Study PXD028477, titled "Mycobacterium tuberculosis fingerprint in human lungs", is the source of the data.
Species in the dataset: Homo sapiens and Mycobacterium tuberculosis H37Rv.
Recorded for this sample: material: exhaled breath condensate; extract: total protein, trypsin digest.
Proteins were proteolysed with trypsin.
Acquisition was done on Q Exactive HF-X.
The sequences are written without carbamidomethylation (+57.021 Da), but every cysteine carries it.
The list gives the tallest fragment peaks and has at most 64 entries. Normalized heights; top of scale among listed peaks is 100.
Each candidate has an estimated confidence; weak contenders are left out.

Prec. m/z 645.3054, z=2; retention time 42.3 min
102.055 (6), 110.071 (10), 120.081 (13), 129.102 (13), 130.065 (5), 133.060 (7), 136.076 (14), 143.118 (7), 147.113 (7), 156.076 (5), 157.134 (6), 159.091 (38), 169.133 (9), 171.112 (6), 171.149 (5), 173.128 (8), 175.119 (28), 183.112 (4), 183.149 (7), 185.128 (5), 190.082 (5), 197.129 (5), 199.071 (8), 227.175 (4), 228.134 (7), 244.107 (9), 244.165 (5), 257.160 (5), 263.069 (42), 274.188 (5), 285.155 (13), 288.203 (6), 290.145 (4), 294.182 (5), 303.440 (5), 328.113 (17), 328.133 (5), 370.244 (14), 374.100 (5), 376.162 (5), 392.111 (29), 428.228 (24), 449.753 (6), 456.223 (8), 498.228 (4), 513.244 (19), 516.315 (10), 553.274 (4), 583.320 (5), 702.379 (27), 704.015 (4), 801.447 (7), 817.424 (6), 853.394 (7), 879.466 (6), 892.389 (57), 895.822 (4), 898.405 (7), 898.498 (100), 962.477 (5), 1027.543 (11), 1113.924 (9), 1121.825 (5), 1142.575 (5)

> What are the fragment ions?
898.498 y8
263.069 b2
392.111 b3
175.119 y1
702.379 y6
328.113 b3-CH4SO
1027.543 y9
516.315 y4
199.071 b2-CH4SO
801.447 y7
449.753 y8^2
102.055 E immonium
1142.575 y10
374.100 b3-H2O
290.145 y2

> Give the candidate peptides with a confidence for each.
M(+15.99)DEPVGELLDR
Reliability: 99%
Runners-up: none close